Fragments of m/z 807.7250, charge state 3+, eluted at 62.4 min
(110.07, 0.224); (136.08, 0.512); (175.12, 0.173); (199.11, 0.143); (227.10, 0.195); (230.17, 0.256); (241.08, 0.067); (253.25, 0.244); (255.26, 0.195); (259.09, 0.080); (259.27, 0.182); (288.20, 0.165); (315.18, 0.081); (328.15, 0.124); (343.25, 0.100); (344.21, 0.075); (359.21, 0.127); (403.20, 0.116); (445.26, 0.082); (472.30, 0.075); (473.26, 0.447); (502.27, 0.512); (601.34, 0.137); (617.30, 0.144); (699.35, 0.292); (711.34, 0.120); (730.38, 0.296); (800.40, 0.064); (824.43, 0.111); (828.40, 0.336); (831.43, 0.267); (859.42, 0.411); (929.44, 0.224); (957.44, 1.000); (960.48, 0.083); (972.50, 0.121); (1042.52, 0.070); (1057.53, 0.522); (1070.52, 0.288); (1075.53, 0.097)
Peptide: [TMT6plex]-NEPEEEIYMPETIDVGGGGR
Posterior probability: 0.90
Other contenders: nothing close
Modified residues: a TMT 6/10/11-plex tag on the N-terminus
Formula: C100[13C]4H162N25[15N]O38S
Calculated monoisotopic mass: 2420.1369 Da
Mass error: +6.7 ppm
Share of listed intensity explained: 73%
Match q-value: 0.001
Residues whose order the peaks leave open: P3-E4, Y8-M9
Peaks accounted for:
* 175.12 = y1 +R
* 403.20 = y5
* 502.27 = y6 +V
* 617.30 = y7 +D
* 730.38 = y8 +I
* 831.43 = y9 +T
* 960.48 = y10 +E
* 1057.53 = y11 +P
* 344.21 = b1 +[TMT6plex]-N
* 473.26 = b2 +E
* 699.35 = b4 +PE
* 828.40 = b5 +E
* 957.44 = b6 +E
* 1070.52 = b7 +I
* 445.26 = a2
* 800.40 = a5
* 929.44 = a6
* 1042.52 = a7
* 199.11 = int(EP-28)
* 227.10 = int(EP)
* 241.08 = int(EE-18)
* 259.09 = int(EE)
* 328.15 = int(PET)
* 136.08 = imm. Y
* 230.17 = whole tag

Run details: The analysed material came from Lathyrus oleraceus subsp. oleraceus. Protein isolate from pea seeds, TMT labelling, fractionation into 8 fractions per plex, LC-MS/MS on Q Exactive. Conditions of this sample: material: seed protein isolate. The digesting enzyme was trypsin. MS instrument: Q Exactive.